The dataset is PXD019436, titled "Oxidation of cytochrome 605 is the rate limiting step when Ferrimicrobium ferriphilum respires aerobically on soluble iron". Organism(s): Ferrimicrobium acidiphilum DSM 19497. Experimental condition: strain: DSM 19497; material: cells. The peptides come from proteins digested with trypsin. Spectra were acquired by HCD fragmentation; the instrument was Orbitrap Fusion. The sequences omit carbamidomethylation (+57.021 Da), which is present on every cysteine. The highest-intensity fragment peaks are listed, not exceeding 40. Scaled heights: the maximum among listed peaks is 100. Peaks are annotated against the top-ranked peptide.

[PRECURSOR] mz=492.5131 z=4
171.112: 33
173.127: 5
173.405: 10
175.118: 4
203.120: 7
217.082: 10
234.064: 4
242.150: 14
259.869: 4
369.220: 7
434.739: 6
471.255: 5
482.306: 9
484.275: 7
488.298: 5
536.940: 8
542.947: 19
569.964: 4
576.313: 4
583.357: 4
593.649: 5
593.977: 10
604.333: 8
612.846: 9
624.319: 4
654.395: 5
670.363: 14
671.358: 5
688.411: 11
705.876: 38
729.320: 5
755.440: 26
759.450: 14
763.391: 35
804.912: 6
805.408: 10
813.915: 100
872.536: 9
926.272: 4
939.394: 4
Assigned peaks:
171.112: b2
175.118: y1
217.082: int. TD
242.150: b3
488.298: y4
542.947: y15+++
604.333: y11-NH3++
612.846: y11++
670.363: y12++
688.411: y6
705.876: y13++
759.450: y7
763.391: y14++
804.912: y15-H2O++
805.408: y15-NH3++
813.915: y15++
872.536: y8
Candidates:
- AVAVTDADQSHLASIANKR (99%)
Modified residues: none
Molecular formula: C82H139N27O29
Error: +0.0 ppm
Explained intensity: 69%
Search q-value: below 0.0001
Source protein: N-acetylmuramoyl-L-alanine amidase CwlA (cwlA, A0A0D8FU26)
Position in protein: 200-218
Taxon: Ferrimicrobium acidiphilum